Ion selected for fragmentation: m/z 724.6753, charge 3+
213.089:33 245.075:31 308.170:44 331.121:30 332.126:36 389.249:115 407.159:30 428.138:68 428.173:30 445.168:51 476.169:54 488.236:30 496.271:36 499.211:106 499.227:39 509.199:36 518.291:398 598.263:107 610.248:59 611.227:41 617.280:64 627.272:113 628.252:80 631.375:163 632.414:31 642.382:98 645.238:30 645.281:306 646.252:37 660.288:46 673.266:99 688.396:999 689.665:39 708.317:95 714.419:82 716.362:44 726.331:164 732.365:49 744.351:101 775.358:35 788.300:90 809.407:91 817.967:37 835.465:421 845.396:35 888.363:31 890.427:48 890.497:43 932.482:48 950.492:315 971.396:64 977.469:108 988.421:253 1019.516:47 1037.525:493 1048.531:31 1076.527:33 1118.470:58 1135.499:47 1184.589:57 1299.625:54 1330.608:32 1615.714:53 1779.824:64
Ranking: {"TVNSNEVEDFSDFGIETIR": "99%"}
Chemical formula: C93H142N24O36
Calculated mass: 2171.0019 Da
Mass error: +1.0 ppm
Matched intensity: 65%
Backbone bonds with an ion: 11 of 18
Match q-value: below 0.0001
Observed mass: 2171.004 Da
Stretches of unproven order: T1-E6, T17-R19
Ions assigned: 245.075 int(ED); 389.249 y3+; 445.168 int(NSNE); 499.211 b5-NH3+; 518.291 y4+; 627.272 b6-H2O+; 628.252 b6-NH3+; 631.375 y5+; 645.281 b6+; 688.396 y6+; 744.351 b7+; 835.465 y7+; 932.482 y8-H2O+; 950.492 y8+; 971.396 b9-NH3+; 988.421 b9+; 1019.516 y9-H2O+; 1037.525 y9+; 1118.470 b10-NH3+; 1135.499 b10+; 1184.589 y10+; 1299.625 y11+

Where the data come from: Enzymatic digestion was performed using trypsin. The mass spectrometer used for acquisition was timsTOF Pro.